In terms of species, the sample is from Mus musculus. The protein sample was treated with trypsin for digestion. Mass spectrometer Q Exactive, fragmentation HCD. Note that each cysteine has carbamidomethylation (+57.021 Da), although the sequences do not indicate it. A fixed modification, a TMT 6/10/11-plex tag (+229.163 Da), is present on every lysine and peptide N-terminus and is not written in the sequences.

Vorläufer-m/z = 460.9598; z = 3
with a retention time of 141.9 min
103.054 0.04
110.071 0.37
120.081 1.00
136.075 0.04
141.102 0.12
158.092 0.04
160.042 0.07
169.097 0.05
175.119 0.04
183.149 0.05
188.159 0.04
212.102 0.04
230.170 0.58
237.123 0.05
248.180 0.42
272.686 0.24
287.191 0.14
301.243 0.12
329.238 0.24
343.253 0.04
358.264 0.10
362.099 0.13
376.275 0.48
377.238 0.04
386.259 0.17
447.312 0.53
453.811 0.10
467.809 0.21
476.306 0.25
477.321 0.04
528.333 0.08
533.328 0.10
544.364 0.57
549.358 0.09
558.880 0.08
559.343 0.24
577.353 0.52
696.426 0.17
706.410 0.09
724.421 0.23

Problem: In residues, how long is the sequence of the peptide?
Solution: Its length is 8 residues.

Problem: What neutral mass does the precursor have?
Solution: Take the m/z, subtract 1.00728, multiply what remains by 3, and you get 1379.858 Da.

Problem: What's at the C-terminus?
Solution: That is lysine (K).

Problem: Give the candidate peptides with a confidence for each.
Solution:
* VFTFLPAK - near certain, 99%

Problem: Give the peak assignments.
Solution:
m/z 120.081: F immonium
m/z 141.102: internal-PA-CO
m/z 169.097: internal-PA
m/z 230.170: intact tag
m/z 272.686: y3++
m/z 301.243: a1
m/z 329.238: b1
m/z 358.264: y1-H2O
m/z 376.275: y1
m/z 447.312: y2
m/z 476.306: b2
m/z 544.364: y3
m/z 549.358: a3
m/z 559.343: b3-H2O
m/z 577.353: b3
m/z 696.426: a4
m/z 706.410: b4-H2O
m/z 724.421: b4

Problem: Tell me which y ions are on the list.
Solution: y1, y2 and y3.

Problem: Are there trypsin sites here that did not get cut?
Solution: No missed sites.

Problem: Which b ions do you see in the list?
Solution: b1, b2, b3 and b4.